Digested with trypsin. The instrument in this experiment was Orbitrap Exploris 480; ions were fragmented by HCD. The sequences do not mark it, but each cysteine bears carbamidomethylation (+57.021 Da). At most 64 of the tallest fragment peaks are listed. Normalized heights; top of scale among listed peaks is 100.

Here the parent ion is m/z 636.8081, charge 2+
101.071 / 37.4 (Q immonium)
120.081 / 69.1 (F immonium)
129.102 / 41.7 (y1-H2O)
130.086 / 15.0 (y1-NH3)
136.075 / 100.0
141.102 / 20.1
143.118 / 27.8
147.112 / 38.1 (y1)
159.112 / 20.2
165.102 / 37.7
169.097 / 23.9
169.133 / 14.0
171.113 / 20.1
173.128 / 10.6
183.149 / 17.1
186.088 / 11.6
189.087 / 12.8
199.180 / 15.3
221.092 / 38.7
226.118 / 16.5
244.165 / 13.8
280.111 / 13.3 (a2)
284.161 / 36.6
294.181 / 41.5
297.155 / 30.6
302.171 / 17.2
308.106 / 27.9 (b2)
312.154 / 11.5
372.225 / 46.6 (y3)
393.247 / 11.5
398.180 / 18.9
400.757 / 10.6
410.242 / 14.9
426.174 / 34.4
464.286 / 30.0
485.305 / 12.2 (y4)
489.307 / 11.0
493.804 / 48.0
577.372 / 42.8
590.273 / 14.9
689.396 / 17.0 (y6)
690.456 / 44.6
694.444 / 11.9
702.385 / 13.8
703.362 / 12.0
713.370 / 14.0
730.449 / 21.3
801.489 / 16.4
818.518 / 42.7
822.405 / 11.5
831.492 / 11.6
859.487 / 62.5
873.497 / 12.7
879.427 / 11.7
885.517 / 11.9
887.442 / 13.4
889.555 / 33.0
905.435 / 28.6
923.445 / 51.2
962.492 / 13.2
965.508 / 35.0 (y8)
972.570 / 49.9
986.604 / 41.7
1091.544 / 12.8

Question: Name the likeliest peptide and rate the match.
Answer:
1. FCFEGFLPQK | confident, 99%
Another precursor seems to contribute: YGLGSKDTTPAQIIAVFK, 3+, precursor 637.02. Ions: b2 221.092, y2 294.181, y3 393.247, y4 464.286, y5 577.372, y6 690.456, y7 818.518, y8 889.555, b9 923.445, y9 986.604